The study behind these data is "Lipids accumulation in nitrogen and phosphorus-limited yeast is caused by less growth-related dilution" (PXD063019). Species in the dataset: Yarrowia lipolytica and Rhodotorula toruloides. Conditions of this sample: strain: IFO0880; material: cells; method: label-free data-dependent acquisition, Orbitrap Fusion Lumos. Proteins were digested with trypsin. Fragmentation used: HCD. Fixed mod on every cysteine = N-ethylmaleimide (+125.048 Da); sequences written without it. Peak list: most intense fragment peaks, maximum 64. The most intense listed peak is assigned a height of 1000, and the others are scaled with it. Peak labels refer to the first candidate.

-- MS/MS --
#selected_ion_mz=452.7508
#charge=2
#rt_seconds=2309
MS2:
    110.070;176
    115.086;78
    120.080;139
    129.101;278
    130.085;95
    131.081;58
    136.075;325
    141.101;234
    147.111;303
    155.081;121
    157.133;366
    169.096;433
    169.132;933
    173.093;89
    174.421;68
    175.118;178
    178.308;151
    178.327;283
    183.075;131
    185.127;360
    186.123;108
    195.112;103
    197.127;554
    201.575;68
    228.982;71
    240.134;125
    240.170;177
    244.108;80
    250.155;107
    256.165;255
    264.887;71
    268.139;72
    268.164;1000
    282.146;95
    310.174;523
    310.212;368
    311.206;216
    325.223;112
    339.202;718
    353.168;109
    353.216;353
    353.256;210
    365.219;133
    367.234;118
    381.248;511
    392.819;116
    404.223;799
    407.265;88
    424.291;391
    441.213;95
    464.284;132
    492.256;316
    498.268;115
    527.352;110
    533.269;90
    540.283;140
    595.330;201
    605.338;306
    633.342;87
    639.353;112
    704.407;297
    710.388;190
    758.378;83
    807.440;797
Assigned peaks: {"268.16": "int(PAV)", "404.22": "y7^2", "807.44": "y7", "310.17": "y2", "136.08": "imm Y", "147.11": "y1", "129.10": "y1-18", "595.33": "b6", "710.39": "y6", "540.28": "y4", "365.22": "b4", "464.28": "b5", "367.23": "int(PAVV)", "498.27": "int(PAVVM)", "639.35": "y5", "195.11": "b2", "130.09": "y1-17", "441.21": "y3", "758.38": "b7"}
Candidate peptides:
1. PPAVVMYK, 99%
Molecular formula: C43H69N9O10S | Theoretical neutral mass: 903.4888 Da | Explained intensity: 36% | Bonds covered: 7 of 7 | Order taken from the database: none